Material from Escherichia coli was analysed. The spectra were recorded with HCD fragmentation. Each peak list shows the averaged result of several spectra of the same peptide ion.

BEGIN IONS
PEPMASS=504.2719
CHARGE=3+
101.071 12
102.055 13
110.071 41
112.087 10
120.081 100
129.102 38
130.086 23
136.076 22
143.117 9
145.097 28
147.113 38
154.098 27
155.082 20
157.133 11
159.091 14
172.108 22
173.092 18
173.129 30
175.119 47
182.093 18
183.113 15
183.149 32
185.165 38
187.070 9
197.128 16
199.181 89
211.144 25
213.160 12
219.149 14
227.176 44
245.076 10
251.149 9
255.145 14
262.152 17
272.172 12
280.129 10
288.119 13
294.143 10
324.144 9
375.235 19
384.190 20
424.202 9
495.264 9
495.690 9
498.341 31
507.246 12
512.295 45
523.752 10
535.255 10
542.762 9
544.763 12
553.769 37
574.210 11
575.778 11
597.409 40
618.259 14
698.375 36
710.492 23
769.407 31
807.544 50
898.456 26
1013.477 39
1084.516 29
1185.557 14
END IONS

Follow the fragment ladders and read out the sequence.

The precursor at m/z 504.2719, charge 3+, has a neutral mass of 1509.794 Da.

y series read C-terminus first; origin at water plus a proton (19.018):
y1 175.119: +156.101 = R
y2 262.152: +87.033 = S
y3 375.235: +113.083 = L/I
y4 512.295: +137.060 = H
y5 698.375: +186.080 = W
y6 769.407: +71.032 = A
y7 898.456: +129.049 = E
y8 1013.477: +115.021 = D
y9 1084.516: +71.039 = A
y10 1185.557: +101.041 = T
The whole peptide (MH+) lies 325.24 above the last y ion, matching a gap, not read here

From these steps alone: [325.24]TADEAWHLSR. Any L could be I.

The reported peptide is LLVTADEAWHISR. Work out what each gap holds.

LLV weighs 325.237, for the gap of 325.24.
Its calculated mass is 1509.794 Da, and the precursor gives 1509.794.

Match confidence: secure
Peak labels: 175.119: y1 +R; 262.152: y2 +S; 375.235: y3 +I; 512.295: y4 +H; 698.375: y5 +W; 769.407: y6 +A; 898.456: y7 +E; 1013.477: y8 +D; 507.246: y8(2+); 1084.516: y9 +A; 542.762: y9(2+); 1185.557: y10 +T; 227.176: b2 +LL; 495.264: y4-NH3; 199.181: a2; 288.119: int. TAD; 102.055: imm(E); 110.071: imm(H); 112.087: imm(R-NH3); 159.091: imm(W)